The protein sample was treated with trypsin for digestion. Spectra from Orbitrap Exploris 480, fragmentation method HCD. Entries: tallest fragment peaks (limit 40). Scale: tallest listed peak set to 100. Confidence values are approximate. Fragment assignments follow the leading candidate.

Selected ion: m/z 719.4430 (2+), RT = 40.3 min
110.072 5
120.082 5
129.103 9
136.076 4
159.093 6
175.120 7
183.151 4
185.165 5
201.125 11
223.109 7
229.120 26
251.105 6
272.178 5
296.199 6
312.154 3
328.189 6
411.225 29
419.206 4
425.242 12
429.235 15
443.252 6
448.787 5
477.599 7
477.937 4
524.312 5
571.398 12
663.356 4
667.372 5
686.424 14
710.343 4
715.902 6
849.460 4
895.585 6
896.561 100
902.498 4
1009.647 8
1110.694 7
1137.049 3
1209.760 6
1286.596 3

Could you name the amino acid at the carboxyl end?
The residue is arginine (R).

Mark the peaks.
896.561 (y8); 411.225 (b4-H2O); 229.120 (b2); 429.235 (b4); 686.424 (y6); 571.398 (y5); 201.125 (a2); 1009.647 (y9); 175.120 (y1); 1110.694 (y10); 443.252 (EVTI internal); 328.189 (b3); 1209.760 (y11); 524.312 (b5-H2O); 448.787 (y8++)

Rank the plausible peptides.
VEVTIPIN[Deamidated]GIILR 90% / VEVTIPLN[Deamidated]GIILR 10%

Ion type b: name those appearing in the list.
b2, b3 and b4.

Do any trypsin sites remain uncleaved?
Zero.